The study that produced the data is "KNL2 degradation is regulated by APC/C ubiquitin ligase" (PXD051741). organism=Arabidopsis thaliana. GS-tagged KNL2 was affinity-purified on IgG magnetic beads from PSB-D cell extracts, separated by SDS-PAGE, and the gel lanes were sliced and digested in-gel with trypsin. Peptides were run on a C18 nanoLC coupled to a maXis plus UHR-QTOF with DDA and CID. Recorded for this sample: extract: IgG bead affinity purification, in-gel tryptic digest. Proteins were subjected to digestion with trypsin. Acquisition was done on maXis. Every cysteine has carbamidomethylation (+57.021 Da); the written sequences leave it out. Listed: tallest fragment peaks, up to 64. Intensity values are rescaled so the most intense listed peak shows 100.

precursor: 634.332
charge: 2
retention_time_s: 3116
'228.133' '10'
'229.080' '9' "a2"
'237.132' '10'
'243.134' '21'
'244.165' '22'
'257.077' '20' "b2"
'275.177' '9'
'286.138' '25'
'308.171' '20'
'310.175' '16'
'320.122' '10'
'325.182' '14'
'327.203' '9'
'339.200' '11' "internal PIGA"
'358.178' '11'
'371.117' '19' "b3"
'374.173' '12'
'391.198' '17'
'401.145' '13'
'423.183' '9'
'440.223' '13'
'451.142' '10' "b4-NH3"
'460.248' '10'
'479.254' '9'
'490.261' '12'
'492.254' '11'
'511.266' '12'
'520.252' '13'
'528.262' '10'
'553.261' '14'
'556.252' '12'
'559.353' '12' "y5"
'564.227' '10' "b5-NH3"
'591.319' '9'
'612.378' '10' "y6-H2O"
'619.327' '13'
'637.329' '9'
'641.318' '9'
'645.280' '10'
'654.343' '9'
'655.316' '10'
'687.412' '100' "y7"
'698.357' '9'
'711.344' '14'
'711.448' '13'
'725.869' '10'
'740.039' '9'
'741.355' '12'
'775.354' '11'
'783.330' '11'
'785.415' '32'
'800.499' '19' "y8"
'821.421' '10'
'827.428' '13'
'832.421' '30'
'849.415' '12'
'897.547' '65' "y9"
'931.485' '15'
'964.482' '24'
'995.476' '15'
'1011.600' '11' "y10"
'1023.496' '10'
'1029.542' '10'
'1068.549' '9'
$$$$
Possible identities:
1) (+26)-DDNPIGATLIGR, 0.35
Precursor neutral mass: 1266.649 Da